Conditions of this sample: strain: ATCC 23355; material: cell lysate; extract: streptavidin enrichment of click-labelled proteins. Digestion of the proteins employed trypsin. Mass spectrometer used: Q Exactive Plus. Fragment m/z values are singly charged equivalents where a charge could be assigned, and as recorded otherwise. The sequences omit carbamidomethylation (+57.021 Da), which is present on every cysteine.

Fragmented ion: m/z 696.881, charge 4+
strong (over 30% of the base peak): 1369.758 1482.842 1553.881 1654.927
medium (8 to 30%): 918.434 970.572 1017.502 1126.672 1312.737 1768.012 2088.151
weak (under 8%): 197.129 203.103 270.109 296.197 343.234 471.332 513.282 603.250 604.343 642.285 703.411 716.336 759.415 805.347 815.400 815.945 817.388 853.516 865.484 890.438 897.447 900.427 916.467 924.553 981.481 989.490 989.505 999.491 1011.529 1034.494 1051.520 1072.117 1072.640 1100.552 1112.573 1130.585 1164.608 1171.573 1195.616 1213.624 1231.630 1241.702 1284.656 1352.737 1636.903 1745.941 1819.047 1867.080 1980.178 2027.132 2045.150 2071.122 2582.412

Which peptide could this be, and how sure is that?
1) TTSSQHYLVITALGADRPGIVNTITR (99%)

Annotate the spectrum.
203.103  b2
513.282  HYLV internal
604.343  y5
642.285  b6
703.411  y6
805.347  b7
890.438  a8
900.427  b8-H2O
918.434  b8
970.572  y9
989.505  a9
999.491  b9-H2O
1017.502  b9
1072.117  y20 2+
1112.573  b10-H2O
1126.672  y10
1130.585  b10
1213.624  b11-H2O
1231.630  b11
1241.702  y11
1284.656  b12-H2O
1312.737  y12
1352.737  y13-NH3
1369.758  y13
1482.842  y14
1553.881  y15
1636.903  y16-H2O
1654.927  y16
1768.012  y17
1867.080  y18
1980.178  y19
2582.412  y24